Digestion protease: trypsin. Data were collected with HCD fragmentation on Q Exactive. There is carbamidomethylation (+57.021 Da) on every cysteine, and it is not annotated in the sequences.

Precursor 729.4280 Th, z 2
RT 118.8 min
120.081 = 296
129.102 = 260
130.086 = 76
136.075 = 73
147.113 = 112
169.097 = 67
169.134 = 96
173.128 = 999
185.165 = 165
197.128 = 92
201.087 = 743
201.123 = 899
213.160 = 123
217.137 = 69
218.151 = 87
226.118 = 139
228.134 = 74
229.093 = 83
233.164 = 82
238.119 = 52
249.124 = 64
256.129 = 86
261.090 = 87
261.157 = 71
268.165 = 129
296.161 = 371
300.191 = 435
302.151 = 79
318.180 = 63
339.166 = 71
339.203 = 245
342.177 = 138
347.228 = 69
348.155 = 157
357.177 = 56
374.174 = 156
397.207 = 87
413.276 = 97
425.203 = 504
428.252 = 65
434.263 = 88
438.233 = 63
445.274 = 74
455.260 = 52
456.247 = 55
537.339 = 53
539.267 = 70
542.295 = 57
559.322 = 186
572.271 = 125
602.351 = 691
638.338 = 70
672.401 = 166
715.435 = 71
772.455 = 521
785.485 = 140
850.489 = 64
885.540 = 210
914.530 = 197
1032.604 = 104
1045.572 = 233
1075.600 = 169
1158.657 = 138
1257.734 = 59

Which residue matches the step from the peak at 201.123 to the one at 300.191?
The interval measures 99.068 and matches valine (V), residue mass 99.068.

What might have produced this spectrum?
#1 TVVLMELINNIAK (good)

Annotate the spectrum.
129.102 [y1-H2O]; 130.086 [y1-NH3]; 147.113 [y1]; 173.128 [a2]; 201.123 [b2]; 218.151 [y2]; 300.191 [b3]; 342.177 [internal INN]; 374.174 [internal LME]; 413.276 [b4]; 428.252 [y4-NH3]; 445.274 [y4]; 455.260 [internal LINN]; 542.295 [y5-NH3]; 559.322 [y5]; 672.401 [y6]; 785.485 [y7]; 914.530 [y8]; 1045.572 [y9]; 1158.657 [y10]; 1257.734 [y11]
Probable second peptide in the scan: QVGVPQLVVFMNK (2+, m/z 729.91): 228.134 [b2]; 261.157 [y2]; 539.267 [y4]; 638.338 [y5]; 850.489 [y7]; 1075.600 [y9]